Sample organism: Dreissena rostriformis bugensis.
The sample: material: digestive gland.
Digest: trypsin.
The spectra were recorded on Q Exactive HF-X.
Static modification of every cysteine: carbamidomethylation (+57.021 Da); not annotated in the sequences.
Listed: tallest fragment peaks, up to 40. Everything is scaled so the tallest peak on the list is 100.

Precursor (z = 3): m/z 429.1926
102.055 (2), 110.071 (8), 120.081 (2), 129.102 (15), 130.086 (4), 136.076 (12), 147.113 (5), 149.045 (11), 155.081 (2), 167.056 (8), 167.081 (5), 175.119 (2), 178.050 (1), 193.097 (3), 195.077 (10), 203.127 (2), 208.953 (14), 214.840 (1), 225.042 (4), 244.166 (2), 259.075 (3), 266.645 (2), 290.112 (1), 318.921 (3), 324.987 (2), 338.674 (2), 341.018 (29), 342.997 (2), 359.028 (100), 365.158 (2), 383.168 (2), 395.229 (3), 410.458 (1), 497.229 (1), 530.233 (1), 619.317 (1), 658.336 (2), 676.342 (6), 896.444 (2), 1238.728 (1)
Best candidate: QM[+15.9949]NGYGSHTFK, probability 0.99
Precursor mass error: +0.2 ppm
Backbone bonds with an ion: 5 of 10
Order not fixed by the main ion series: Q1-Y5, T9-F10
Annotation:
102.055 2 unknown
110.071 8 imm(H)
120.081 2 imm(F)
129.102 15 y1-H2O
130.086 4 y1-NH3
136.076 12 imm(Y)
147.113 5 y1
149.045 11 unknown
155.081 2 unknown
167.056 8 unknown
167.081 5 unknown
175.119 2 unknown
178.050 1 unknown
193.097 3 unknown
195.077 10 unknown
203.127 2 unknown
208.953 14 unknown
214.840 1 unknown
225.042 4 unknown
244.166 2 unknown
259.075 3 b2-NH3
266.645 2 y4 2+
290.112 1 unknown
318.921 3 unknown
324.987 2 unknown
338.674 2 y6 2+
341.018 29 unknown
342.997 2 unknown
359.028 100 unknown
365.158 2 unknown
383.168 2 b4-CH4SO
395.229 3 y3
410.458 1 unknown
497.229 1 y9-NH3 2+
530.233 1 unknown
619.317 1 y5
658.336 2 y6-H2O
676.342 6 y6
896.444 2 unknown
1238.728 1 unknown